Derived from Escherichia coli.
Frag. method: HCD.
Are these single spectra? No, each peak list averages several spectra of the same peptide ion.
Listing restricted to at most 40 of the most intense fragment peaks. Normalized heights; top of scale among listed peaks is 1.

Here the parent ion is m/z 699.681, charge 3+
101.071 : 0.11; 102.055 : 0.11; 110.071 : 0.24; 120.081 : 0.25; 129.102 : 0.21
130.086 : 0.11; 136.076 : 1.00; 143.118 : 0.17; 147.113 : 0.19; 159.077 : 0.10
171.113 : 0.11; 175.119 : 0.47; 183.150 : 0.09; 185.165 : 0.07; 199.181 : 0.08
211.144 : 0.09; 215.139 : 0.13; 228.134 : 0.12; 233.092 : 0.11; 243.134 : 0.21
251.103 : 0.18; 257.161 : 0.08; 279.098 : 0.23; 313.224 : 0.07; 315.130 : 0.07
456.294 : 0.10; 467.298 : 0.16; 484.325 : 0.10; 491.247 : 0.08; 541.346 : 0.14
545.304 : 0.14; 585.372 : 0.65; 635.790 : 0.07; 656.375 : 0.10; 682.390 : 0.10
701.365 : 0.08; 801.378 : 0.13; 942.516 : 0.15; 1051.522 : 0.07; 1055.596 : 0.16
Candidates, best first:
  YDAGEQAVLVHIYFTQDK	0.90
PTMs: none; Molecular formula: C96H141N23O30; Calculated monoisotopic mass: 2096.0215 Da; Explained intensity: 44%; Bond coverage: 5 of 17; Protein's organism: Escherichia coli; Residues whose order the peaks leave open: Y1-D2, A3-V10, H11-I12, Y13-F14, T15-D17
Fragment assignments:
- 101.071: immonium Q
- 102.055: immonium E
- 110.071: immonium H
- 120.081: immonium F
- 129.102: y1-H2O
- 130.086: y1-NH3
- 136.076: immonium Y
- 147.113: y1
- 251.103: a2
- 279.098: b2
- 315.130: internal-GEQ
- 491.247: y4
- 801.378: y6
- 1051.522: y8